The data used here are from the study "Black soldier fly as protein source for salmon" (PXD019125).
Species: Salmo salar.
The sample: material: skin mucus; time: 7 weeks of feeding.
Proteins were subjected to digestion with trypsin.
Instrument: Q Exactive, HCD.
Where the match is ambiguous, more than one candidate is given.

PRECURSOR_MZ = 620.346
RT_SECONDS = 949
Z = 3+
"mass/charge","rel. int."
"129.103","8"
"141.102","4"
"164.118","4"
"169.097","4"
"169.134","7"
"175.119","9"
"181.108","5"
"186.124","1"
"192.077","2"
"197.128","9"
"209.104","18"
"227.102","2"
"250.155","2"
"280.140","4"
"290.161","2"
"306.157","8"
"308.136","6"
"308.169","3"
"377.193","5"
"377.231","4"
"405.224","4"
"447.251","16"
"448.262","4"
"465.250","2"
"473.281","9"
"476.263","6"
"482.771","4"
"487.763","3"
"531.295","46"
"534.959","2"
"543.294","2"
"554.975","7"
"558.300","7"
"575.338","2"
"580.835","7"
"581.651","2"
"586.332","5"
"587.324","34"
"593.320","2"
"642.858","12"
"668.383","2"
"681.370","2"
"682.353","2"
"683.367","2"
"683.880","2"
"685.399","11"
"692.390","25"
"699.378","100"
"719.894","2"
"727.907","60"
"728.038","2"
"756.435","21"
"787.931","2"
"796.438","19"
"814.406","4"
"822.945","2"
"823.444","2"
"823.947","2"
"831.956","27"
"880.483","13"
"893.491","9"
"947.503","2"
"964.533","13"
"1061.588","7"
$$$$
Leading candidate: VPAHAVVSRKDPELANR - very strong
Modifications: none
Molecular formula: C80H135N27O24
Theoretical neutral mass: 1858.0173 Da
Matched intensity: 77%
Bond coverage: 11 of 16
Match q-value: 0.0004
Neutral mass: 1858.016 Da
Order not shown by the fragments: S8-K10, P12-E13, L14-N16
Fragment assignments: 175.119 is y1+, 473.281 is y4+, 699.378 is y6+, 814.406 is y7+, 593.320 is y10++, 642.858 is y11++, 692.390 is y12++, 727.907 is y13++, 796.438 is y14++, 531.295 is y14+++, 831.956 is y15++, 554.975 is y15+++, 880.483 is y16++, 587.324 is y16+++, 197.128 is b2+, 405.224 is b4+, 476.263 is b5+, 580.835 is b11++, 681.370 is y6-H2O+, 682.353 is y6-NH3+, 683.880 is y12-NH3++, 787.931 is y14-NH3++, 822.945 is y15-H2O++, 823.444 is y15-NH3++, 250.155 is b3-H2O+, 169.134 is a2+, 377.231 is a4+, 141.102 is PA-CO internal, 169.097 is PA internal, 181.108 is AH-CO internal, 209.104 is AH internal, 227.102 is PE internal, 280.140 is AHA internal, 306.157 is PAH internal, 308.169 is HAV internal, 377.193 is PAHA internal, 823.947 is y15-NH3++ iso1